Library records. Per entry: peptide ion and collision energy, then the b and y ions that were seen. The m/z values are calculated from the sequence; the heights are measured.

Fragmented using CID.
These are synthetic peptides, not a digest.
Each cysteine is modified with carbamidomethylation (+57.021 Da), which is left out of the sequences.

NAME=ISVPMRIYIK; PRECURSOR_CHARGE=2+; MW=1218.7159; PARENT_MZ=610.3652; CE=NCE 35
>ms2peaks
[201.123]=5 (b2)
[260.197]=6 (y2)
[300.192]=3 (b3)
[399.239]=2 (b7++)
[423.260]=12 (y3)
[460.773]=100 (y7++)
[480.770]=4 (b8++)
[510.307]=49 (y8++)
[528.285]=2 (b5)
[536.344]=5 (y4)
[537.312]=7 (b9++)
[553.823]=20 (y9++)
[684.386]=5 (b6)
[692.445]=1 (y5)
[797.470]=10 (b7)
[823.486]=6 (y6)
[920.539]=95 (y7)
[960.534]=25 (b8)
[1019.607]=7 (y8)
[1073.618]=40 (b9)
[1106.639]=6 (y9)
$$$$

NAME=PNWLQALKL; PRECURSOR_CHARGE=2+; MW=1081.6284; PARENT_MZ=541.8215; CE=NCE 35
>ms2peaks
[212.103]=26 (b2)
[260.197]=48 (y2)
[373.281]=10 (y3)
[398.182]=26 (b3)
[444.318]=29 (y4)
[476.274]=23 (b8++)
[493.295]=3 (y8++)
[511.266]=32 (b4)
[572.377]=26 (y5)
[639.325]=32 (b5)
[685.461]=39 (y6)
[710.362]=26 (b6)
[823.446]=100 (b7)
[871.540]=58 (y7)
[951.541]=13 (b8)
[985.583]=16 (y8)
$$$$

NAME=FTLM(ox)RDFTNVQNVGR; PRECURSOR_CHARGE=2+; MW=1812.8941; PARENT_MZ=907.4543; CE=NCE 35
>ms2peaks
[331.209]=4 (y3)
[445.252]=9 (y4)
[517.773]=2 (y9++)
[571.769]=2 (b9++)
[573.310]=13 (y5)
[575.286]=4 (y10++)
[621.303]=4 (b10++)
[653.337]=9 (y11++)
[665.344]=7 (b5)
[672.379]=11 (y6)
[685.332]=5 (b11++)
[742.354]=9 (b12++)
[780.371]=64 (b6)
[783.396]=11 (y13++)
[786.422]=16 (y7)
[791.888]=15 (b13++)
[820.398]=5 (b14++)
[833.920]=13 (y14++)
[887.469]=31 (y8)
[927.439]=5 (b7)
[1028.487]=5 (b8)
[1034.538]=100 (y9)
[1142.530]=9 (b9)
[1149.565]=31 (y10)
[1241.598]=5 (b10)
[1305.666]=7 (y11)
[1369.657]=7 (b11)
[1483.700]=4 (b12)
[1582.768]=4 (b13)
[1639.790]=9 (b14)
$$$$

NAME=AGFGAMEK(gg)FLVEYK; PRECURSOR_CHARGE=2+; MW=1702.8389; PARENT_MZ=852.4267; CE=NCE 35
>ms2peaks
[276.134]=3 (b3)
[310.176]=60 (y2)
[333.156]=6 (b4)
[404.193]=15 (b5)
[439.219]=76 (y3)
[520.792]=3 (y7++)
[527.245]=1 (b9++)
[535.233]=10 (b6)
[538.287]=87 (y4)
[583.787]=1 (b10++)
[585.314]=2 (y8++)
[633.321]=5 (b11++)
[651.371]=73 (y5)
[664.276]=13 (b7)
[686.352]=18 (y10++)
[697.842]=5 (b12++)
[714.863]=62 (y11++)
[779.374]=14 (b13++)
[788.397]=70 (y12++)
[798.440]=90 (y6)
[816.908]=11 (y13++)
[906.414]=42 (b8)
[1040.578]=70 (y7)
[1053.482]=30 (b9)
[1166.566]=54 (b10)
[1169.620]=82 (y8)
[1265.635]=100 (b11)
[1300.661]=70 (y9)
[1371.698]=14 (y10)
[1394.677]=52 (b12)
[1428.719]=14 (y11)
[1557.741]=18 (b13)
[1575.788]=2 (y12)
$$$$

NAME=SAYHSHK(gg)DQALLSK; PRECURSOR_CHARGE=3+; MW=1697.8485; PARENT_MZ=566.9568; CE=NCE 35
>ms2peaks
[234.145]=12 (y2)
[273.619]=1 (b5++)
[322.140]=6 (b3)
[342.148]=8 (b6++)
[347.229]=9 (y3)
[387.721]=1 (y7++)
[459.199]=12 (b4)
[460.313]=28 (y4)
[463.217]=39 (b7++)
[508.790]=53 (y8++)
[520.731]=44 (b8++)
[531.350]=25 (y5)
[546.231]=6 (b5)
[577.320]=7 (y9++)
[584.760]=14 (b9++)
[620.279]=17 (b10++)
[620.836]=51 (y10++)
[659.409]=28 (y6)
[676.821]=33 (b11++)
[683.290]=20 (b6)
[689.365]=60 (y11++)
[733.363]=50 (b12++)
[770.897]=100 (y12++)
[774.436]=32 (y7)
[776.879]=32 (b13++)
[806.416]=8 (y13++)
[1016.573]=6 (y8)
[1153.632]=2 (y9)
[1240.664]=3 (y10)
$$$$

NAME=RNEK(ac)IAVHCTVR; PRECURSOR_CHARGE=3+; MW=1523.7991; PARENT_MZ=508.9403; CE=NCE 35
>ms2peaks
[175.119]=12 (y1)
[200.601]=4 (b3++)
[271.151]=2 (b2)
[274.187]=5 (y2)
[285.653]=16 (b4++)
[336.666]=68 (y5++)
[342.195]=14 (b5++)
[375.235]=18 (y3)
[377.714]=21 (b6++)
[386.200]=15 (y6++)
[400.194]=12 (b3)
[421.719]=21 (y7++)
[427.248]=7 (b7++)
[478.261]=15 (y8++)
[495.778]=34 (b8++)
[535.266]=81 (y4)
[563.313]=9 (y9++)
[570.299]=40 (b4)
[575.793]=10 (b9++)
[626.317]=9 (b10++)
[672.325]=100 (y5)
[675.851]=11 (b11++)
[683.383]=36 (b5)
[684.856]=12 (y11++)
[754.421]=44 (b6)
[771.393]=29 (y6)
[842.430]=26 (y7)
[853.489]=58 (b7)
[955.514]=2 (y8)
[990.548]=2 (b8)
$$$$

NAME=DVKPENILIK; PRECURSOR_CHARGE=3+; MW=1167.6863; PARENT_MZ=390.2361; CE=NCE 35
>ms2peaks
[130.602]=2 (y2++)
[147.113]=5 (y1)
[187.144]=37 (y3++)
[215.103]=18 (b2)
[243.686]=3 (y4++)
[260.197]=11 (y2)
[285.150]=2 (b5++)
[300.708]=4 (y5++)
[342.172]=6 (b6++)
[343.198]=1 (b3)
[365.229]=3 (y6++)
[373.281]=56 (y3)
[398.714]=6 (b7++)
[413.755]=5 (y7++)
[455.256]=4 (b8++)
[477.803]=100 (y8++)
[486.365]=7 (y4)
[511.798]=1 (b9++)
[527.337]=4 (y9++)
[569.293]=3 (b5)
[600.408]=4 (y5)
[683.336]=19 (b6)
[796.420]=3 (b7)
$$$$

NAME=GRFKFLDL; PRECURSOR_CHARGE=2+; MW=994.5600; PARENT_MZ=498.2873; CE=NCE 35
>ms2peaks
[214.130]=3 (b2)
[247.129]=17 (y2)
[318.684]=3 (b5++)
[360.213]=3 (y3)
[361.198]=41 (b3)
[375.227]=32 (b6++)
[432.740]=100 (b7++)
[489.293]=34 (b4)
[507.281]=2 (y4)
[635.376]=1 (y5)
[636.362]=15 (b5)
[749.446]=37 (b6)
[782.445]=3 (y6)
[864.473]=5 (b7)
$$$$

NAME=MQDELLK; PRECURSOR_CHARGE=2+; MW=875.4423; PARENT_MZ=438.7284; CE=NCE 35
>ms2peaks
[147.113]=7 (y1)
[260.197]=31 (y2)
[373.281]=9 (y3)
[375.133]=4 (b3)
[502.324]=7 (y4)
[504.176]=2 (b4)
[617.260]=100 (b5)
[730.344]=10 (b6)
[745.409]=49 (y6)
$$$$

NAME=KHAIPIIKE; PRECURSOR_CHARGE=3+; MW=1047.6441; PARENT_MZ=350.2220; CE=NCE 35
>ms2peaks
[225.645]=14 (b4++)
[266.161]=3 (b2)
[274.171]=5 (b5++)
[300.192]=100 (y5++)
[330.713]=8 (b6++)
[337.198]=6 (b3)
[389.239]=9 (y3)
[450.282]=32 (b4)
[451.303]=9 (b8++)
[460.782]=1 (y8++)
[502.324]=4 (y4)
[599.376]=19 (y5)
$$$$